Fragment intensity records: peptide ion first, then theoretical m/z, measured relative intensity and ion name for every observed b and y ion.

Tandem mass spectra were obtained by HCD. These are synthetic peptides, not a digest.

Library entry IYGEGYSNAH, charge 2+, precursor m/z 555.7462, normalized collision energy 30
[156.077] 16 y1, [227.114] 8 y2, [277.155] 25 b2, [334.176] 11 b3, [341.157] 8 y3
[428.189] 19 y4, [463.219] 3 b4, [499.204] 9 y9++, [591.252] 7 y5, [648.274] 33 y6
[777.316] 9 y7, [834.338] 100 y8, [997.401] 28 y9

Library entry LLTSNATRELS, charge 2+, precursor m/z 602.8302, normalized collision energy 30
[106.050] 5 y1, [219.134] 4 y2, [227.175] 61 b2, [328.223] 14 b3, [395.706] 1 y7++
[429.246] 3 b8++, [489.746] 5 y9++, [493.767] 15 b9++, [504.278] 6 y4, [529.298] 1 b5
[546.288] 1 y10++, [600.335] 2 b6, [605.325] 21 y5, [676.362] 20 y6, [790.405] 26 y7
[857.484] 3 b8, [877.437] 40 y8, [978.485] 100 y9, [986.527] 17 b9, [1091.569] 7 y10
[1099.611] 2 b10

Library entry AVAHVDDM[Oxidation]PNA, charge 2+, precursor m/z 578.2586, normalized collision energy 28
[171.113] 3 b2, [204.098] 3 y2, [301.151] 44 y3, [354.669] 1 b7++, [379.209] 4 b4
[428.187] 16 b8++, [476.713] 2 b9++, [478.277] 7 b5, [533.735] 5 b10++, [593.304] 4 b6
[708.331] 14 b7, [855.367] 100 b8, [985.404] 2 y9

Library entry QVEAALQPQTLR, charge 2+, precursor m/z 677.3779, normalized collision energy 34
[175.119] 13 y1, [228.134] 15 b2, [288.203] 4 y2, [357.177] 9 b3, [389.251] 5 y3
[428.214] 5 b4, [499.251] 3 b5, [517.309] 2 y4, [612.335] 1 b6, [614.362] 100 y5
[742.421] 41 y6, [855.505] 48 y7, [926.542] 41 y8, [997.579] 41 y9, [1126.621] 75 y10
[1225.690] 4 y11

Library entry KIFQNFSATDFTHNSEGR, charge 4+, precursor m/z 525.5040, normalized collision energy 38
[175.119] 20 y1, [232.140] 50 y2, [242.186] 12 b2, [350.162] 50 y6++, [361.183] 9 y3
[389.255] 15 b3, [400.686] 29 y7++, [433.232] 3 b7++, [448.215] 36 y4, [474.220] 39 y8++
[517.313] 15 b4, [531.734] 28 y9++, [562.258] 100 y5, [582.257] 47 y10++, [617.776] 32 y11++
[631.356] 29 b5, [661.292] 23 y12++, [699.317] 89 y6, [778.425] 6 b6, [800.365] 65 y7
[947.433] 28 y8, [1062.460] 21 y9, [1163.508] 7 y10

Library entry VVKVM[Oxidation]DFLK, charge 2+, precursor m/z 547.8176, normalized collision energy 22
[147.113] 9 y1, [199.144] 19 b2, [260.197] 3 y2, [327.239] 4 b3, [407.265] 14 y3
[426.307] 5 b4, [448.749] 100 y7++, [498.283] 23 y8++, [522.292] 2 y4, [669.328] 9 y5
[688.370] 13 b6, [768.396] 25 y6, [835.438] 2 b7, [896.491] 39 y7, [948.522] 7 b8
[995.559] 2 y8

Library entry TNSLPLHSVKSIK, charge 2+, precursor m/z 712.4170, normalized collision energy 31
[147.113] 10 y1, [216.098] 28 b2, [260.197] 5 y2, [303.130] 49 b3, [347.229] 9 y3
[399.745] 4 y7++, [416.214] 6 b4, [456.287] 1 y8++, [475.324] 6 y4, [504.814] 30 y9++
[513.267] 1 b5, [561.356] 7 y10++, [574.392] 3 y5, [582.822] 5 b11++, [604.872] 7 y11++
[639.364] 2 b12++, [661.424] 12 y6, [661.893] 4 y12++, [763.410] 3 b7, [798.483] 15 y7
[850.442] 2 b8, [911.567] 5 y8, [949.510] 5 b9, [1008.620] 100 y9, [1077.605] 3 b10
[1121.704] 5 y10, [1208.736] 9 y11, [1277.721] 4 b12

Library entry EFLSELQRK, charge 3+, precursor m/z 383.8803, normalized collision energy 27
[147.113] 2 y1, [272.682] 9 y4++, [303.214] 2 y2, [337.203] 8 y5++, [380.719] 100 y6++
[431.272] 11 y3, [437.261] 52 y7++, [510.795] 3 y8++, [544.357] 21 y4, [673.399] 9 y5
[760.431] 13 y6

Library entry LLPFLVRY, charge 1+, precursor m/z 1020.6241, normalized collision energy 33
[182.081] 44 y1, [227.175] 29 b2, [324.228] 19 b3, [338.182] 31 y2, [437.251] 31 y3
[471.297] 71 b4, [550.335] 15 y4, [584.381] 65 b5, [683.449] 40 b6, [697.403] 8 y5
[794.456] 56 y6, [839.550] 100 b7

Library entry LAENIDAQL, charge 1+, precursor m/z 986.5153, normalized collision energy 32
[185.128] 42 b2, [260.160] 12 y2, [314.171] 31 b3, [428.214] 100 b4, [541.298] 44 b5
[656.325] 25 b6, [727.362] 16 b7, [855.421] 8 b8

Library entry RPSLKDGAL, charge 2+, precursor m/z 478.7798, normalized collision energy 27
[132.102] 44 y1, [203.139] 22 y2, [254.161] 22 b2, [349.203] 44 b6++, [377.714] 33 b7++
[413.233] 100 b8++, [454.277] 56 b4, [582.372] 89 b5, [697.399] 56 b6, [754.421] 33 b7
[800.451] 22 y8, [825.458] 33 b8

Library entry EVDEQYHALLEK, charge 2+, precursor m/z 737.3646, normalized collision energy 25
[147.113] 36 y1, [229.118] 19 b2, [276.155] 40 y2, [344.145] 10 b3, [389.239] 35 y3
[473.188] 11 b4, [501.274] 5 y8++, [502.324] 23 y4, [543.249] 2 b9++, [565.796] 31 y9++
[573.361] 36 y5, [599.791] 1 b10++, [601.246] 13 b5, [623.309] 100 y10++, [664.312] 2 b11++
[672.843] 25 y11++, [710.420] 55 y6, [764.310] 10 b6, [873.483] 54 y7, [901.369] 16 b7
[972.406] 17 b8, [1001.541] 27 y8, [1085.490] 27 b9, [1130.584] 16 y9, [1198.574] 22 b10
[1245.611] 50 y10, [1327.616] 22 b11